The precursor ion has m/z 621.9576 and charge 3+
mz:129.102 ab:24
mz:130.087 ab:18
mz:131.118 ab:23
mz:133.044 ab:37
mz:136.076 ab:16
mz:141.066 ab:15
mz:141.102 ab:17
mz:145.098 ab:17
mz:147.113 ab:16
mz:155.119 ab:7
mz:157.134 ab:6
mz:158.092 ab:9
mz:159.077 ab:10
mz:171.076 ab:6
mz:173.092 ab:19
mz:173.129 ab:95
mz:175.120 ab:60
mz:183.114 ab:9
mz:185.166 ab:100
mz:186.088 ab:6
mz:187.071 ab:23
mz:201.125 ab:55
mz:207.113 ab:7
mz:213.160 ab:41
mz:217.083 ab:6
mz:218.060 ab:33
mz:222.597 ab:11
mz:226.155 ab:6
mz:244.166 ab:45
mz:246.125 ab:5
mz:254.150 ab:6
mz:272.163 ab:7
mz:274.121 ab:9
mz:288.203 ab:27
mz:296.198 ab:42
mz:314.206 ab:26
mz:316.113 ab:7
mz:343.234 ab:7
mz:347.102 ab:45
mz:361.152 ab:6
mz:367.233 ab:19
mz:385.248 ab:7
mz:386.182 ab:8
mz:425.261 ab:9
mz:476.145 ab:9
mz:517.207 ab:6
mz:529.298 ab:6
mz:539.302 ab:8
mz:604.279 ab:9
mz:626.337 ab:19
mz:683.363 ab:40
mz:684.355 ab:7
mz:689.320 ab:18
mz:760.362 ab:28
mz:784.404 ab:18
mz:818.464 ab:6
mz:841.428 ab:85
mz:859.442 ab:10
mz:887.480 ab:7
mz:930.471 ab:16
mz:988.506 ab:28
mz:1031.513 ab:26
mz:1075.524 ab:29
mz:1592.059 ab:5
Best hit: LSIC(cam)GEESFGTGSNHIR
ID confidence: 0.99
Not ruled out: -
Theoretical neutral mass: 1862.8581 Da; Backbone bonds with an ion: 12 of 16; Protein: Phosphoglucomutase (SMACR_04221, A0A8S8ZTC5); Location: 361-377; Taxon: Sordaria macrospora; Neutral mass: 1862.851 Da; Residues the ladder does not order: L1-S2, C4-E7
Ions assigned:
m/z 133.044: C(cam) immonium
m/z 141.066: internal GT-H2O
m/z 158.092: y1-NH3
m/z 159.077: internal GT
m/z 173.129: a2
m/z 175.120: y1
m/z 183.114: b2-H2O
m/z 187.071: internal GE
m/z 201.125: b2
m/z 217.083: internal ES
m/z 218.060: internal C(cam)G
m/z 246.125: internal IC(cam)-CO
m/z 274.121: internal IC(cam)
m/z 288.203: y2
m/z 296.198: b3-H2O
m/z 314.206: b3
m/z 316.113: internal GEE
m/z 347.102: internal C(cam)GE
m/z 361.152: internal SIC(cam)
m/z 425.261: y3
m/z 476.145: internal C(cam)GEE
m/z 539.302: y4
m/z 626.337: y5
m/z 683.363: y6
m/z 784.404: y7
m/z 841.428: y8
m/z 988.506: y9
m/z 1075.524: y10

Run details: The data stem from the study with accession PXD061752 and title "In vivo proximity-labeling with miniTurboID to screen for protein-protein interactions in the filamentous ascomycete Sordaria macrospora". The material is from Sordaria macrospora. The sample: material: mycelium, biotin affinity-enriched proteins; medium: Biomalt maize medium. The enzyme used for digestion was trypsin. The data come from Q Exactive HF. Multiply charged fragments may be listed at their singly charged m/z, since the data were charge-deconvoluted.